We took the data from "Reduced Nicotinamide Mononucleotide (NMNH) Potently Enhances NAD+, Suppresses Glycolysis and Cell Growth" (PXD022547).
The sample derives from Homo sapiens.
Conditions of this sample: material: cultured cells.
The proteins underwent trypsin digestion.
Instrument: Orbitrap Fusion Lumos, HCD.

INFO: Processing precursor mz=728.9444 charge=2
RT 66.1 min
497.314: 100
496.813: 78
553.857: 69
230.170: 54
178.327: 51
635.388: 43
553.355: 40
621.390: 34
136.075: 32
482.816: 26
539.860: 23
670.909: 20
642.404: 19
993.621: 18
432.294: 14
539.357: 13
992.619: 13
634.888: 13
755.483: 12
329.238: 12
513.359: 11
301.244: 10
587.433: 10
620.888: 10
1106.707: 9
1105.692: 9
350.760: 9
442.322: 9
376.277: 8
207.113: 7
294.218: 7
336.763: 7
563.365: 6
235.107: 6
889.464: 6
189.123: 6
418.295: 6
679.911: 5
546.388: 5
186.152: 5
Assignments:
189.12	y2
587.43	b1
992.62	b4
496.81	b4++
1105.69	b5
553.36	b5++
634.89	b6++
136.08	Y immonium
230.17	intact tag
Matches:
* [TMT6plex]-K[TMT6plex]IYELYAV (95%)
Formula: C65[13C]8H115N11[15N]2O17
Mass error: -0.0 ppm
Bonds covered: 4 of 7
Protein match: Transmembrane protein 11, mitochondrial (TMEM11, P17152)
Residues: 185-192
Taxon: Homo sapiens
Precursor neutral mass: 1455.874 Da
Stretches of unproven order: I2-E4, A7-V8